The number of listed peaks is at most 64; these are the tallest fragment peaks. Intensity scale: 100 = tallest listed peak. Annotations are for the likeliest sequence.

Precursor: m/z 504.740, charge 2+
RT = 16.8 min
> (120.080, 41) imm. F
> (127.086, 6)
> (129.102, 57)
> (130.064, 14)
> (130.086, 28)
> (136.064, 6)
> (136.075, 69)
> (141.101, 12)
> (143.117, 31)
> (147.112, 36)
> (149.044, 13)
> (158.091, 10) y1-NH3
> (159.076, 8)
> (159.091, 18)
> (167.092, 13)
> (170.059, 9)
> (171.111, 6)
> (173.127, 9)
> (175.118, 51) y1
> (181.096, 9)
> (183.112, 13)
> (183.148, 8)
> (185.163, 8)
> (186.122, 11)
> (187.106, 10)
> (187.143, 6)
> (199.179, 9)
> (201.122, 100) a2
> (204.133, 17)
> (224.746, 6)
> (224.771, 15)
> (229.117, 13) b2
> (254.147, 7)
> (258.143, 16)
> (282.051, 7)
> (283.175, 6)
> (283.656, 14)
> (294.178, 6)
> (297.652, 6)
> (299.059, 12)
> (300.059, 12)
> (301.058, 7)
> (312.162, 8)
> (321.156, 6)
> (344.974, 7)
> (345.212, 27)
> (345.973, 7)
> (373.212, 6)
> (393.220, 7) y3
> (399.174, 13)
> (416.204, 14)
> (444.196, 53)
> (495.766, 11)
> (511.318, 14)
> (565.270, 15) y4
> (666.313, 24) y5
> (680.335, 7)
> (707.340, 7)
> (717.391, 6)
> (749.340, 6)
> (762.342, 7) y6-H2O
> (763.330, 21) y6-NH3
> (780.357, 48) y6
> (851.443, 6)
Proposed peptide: DLNTD(+57.02)AFR (good, 90%)
Backbone bonds with an ion: 5 of 7
Observed mass: 1007.465 Da
Residues the ladder does not order: D1-L2, A6-F7

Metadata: Derived from Arabidopsis thaliana. enzyme=trypsin. Setup: LTQ, HCD.